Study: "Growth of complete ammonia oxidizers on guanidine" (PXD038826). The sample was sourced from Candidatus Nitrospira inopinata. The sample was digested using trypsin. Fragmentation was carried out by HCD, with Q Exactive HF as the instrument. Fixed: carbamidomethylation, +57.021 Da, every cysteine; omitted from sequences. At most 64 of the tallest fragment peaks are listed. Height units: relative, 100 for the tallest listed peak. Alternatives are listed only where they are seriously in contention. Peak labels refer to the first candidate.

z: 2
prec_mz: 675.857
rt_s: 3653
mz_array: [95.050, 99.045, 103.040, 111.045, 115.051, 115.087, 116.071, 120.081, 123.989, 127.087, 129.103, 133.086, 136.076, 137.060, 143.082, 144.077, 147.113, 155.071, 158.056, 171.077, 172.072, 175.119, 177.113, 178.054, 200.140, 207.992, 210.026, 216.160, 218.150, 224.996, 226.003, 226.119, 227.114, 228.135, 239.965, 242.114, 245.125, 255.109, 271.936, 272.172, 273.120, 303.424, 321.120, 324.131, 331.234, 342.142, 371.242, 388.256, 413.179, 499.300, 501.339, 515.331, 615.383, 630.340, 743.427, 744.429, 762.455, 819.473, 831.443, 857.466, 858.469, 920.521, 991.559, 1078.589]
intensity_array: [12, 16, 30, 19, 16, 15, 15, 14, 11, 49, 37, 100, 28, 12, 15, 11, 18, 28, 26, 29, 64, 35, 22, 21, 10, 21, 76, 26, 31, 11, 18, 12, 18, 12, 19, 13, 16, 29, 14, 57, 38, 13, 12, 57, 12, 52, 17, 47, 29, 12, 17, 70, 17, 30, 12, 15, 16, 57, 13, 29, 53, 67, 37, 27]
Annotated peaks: y1 +K 147.11 | y2 +A 218.15 | y3 +L 331.23 | y4 +G 388.26 | y5 +I 501.34 | y6 +N 615.38 | y7 +F 762.46 | y8 +G 819.47 | y9 +T 920.52 | y10 +A 991.56 | y11 +S 1078.59 | b2 +(carb)-GA 172.07 | b3 +T 273.12 | y1-H2O 129.10 | y2-H2O 200.14 | b3-H2O 255.11 | b4-H2O 342.14 | b5-H2O 413.18 | a2 144.08 | a3 245.13 | Imm-F 120.08
Best hit: (carb)-GATSATGFNIGLAK
How sure: strong, 85%
Backbone bonds with an ion: 12 of 13
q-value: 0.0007
Residues the ladder does not order: G1-A2